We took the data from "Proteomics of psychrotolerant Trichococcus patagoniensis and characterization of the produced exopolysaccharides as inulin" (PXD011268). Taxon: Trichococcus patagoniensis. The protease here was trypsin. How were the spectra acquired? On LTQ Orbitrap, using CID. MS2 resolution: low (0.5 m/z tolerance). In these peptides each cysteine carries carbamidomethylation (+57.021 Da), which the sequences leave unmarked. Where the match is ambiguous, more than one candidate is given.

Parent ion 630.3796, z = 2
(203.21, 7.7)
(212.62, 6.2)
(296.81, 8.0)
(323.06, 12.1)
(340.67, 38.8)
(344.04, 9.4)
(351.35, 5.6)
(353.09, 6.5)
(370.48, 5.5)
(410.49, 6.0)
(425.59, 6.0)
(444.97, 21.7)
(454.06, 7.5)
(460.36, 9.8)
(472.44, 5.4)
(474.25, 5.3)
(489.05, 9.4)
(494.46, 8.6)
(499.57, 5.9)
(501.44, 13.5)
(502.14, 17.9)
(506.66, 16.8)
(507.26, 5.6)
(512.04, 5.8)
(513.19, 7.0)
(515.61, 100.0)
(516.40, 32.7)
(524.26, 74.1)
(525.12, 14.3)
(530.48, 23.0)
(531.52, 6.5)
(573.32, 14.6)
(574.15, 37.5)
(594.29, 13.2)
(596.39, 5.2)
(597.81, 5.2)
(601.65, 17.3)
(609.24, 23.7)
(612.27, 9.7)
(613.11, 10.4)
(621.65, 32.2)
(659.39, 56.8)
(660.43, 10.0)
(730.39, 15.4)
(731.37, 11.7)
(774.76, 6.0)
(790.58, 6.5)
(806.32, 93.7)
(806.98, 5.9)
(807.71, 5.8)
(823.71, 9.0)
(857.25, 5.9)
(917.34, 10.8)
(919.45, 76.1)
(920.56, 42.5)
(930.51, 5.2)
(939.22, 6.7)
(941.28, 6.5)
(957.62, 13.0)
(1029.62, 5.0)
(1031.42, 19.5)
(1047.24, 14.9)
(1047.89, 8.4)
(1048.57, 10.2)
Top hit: LVQIFENIKR (prob. 99%)
Elemental formula: C58H98N16O15
Monoisotopic mass: 1258.7398 Da
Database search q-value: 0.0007
Precursor neutral mass: 1258.745 Da
Order taken from the database: N7-I8, K9-R10
Fragment annotation:
(203.21, 7.7) = ?
(212.62, 6.2) = ?
(296.81, 8.0) = ?
(323.06, 12.1) = b3-H2O
(340.67, 38.8) = ?
(344.04, 9.4) = ?
(351.35, 5.6) = ?
(353.09, 6.5) = ?
(370.48, 5.5) = ?
(410.49, 6.0) = ?
(425.59, 6.0) = ?
(444.97, 21.7) = ?
(454.06, 7.5) = ?
(460.36, 9.8) = y7^2
(472.44, 5.4) = ?
(474.25, 5.3) = ?
(489.05, 9.4) = ?
(494.46, 8.6) = ?
(499.57, 5.9) = ?
(501.44, 13.5) = ?
(502.14, 17.9) = ?
(506.66, 16.8) = ?
(507.26, 5.6) = ?
(512.04, 5.8) = ?
(513.19, 7.0) = y4-NH3
(515.61, 100.0) = ?
(516.40, 32.7) = ?
(524.26, 74.1) = y8^2
(525.12, 14.3) = ?
(530.48, 23.0) = y4
(531.52, 6.5) = y4+i
(573.32, 14.6) = ?
(574.15, 37.5) = y9^2
(594.29, 13.2) = ?
(596.39, 5.2) = ?
(597.81, 5.2) = ?
(601.65, 17.3) = ?
(609.24, 23.7) = ?
(612.27, 9.7) = ?
(613.11, 10.4) = ?
(621.65, 32.2) = precursor-H2O^2
(659.39, 56.8) = y5
(660.43, 10.0) = y5+i
(730.39, 15.4) = b6
(731.37, 11.7) = ?
(774.76, 6.0) = ?
(790.58, 6.5) = ?
(806.32, 93.7) = y6
(806.98, 5.9) = ?
(807.71, 5.8) = ?
(823.71, 9.0) = ?
(857.25, 5.9) = ?
(917.34, 10.8) = ?
(919.45, 76.1) = y7
(920.56, 42.5) = y7+i
(930.51, 5.2) = ?
(939.22, 6.7) = ?
(941.28, 6.5) = ?
(957.62, 13.0) = b8
(1029.62, 5.0) = y8-H2O
(1031.42, 19.5) = ?
(1047.24, 14.9) = ?
(1047.89, 8.4) = ?
(1048.57, 10.2) = ?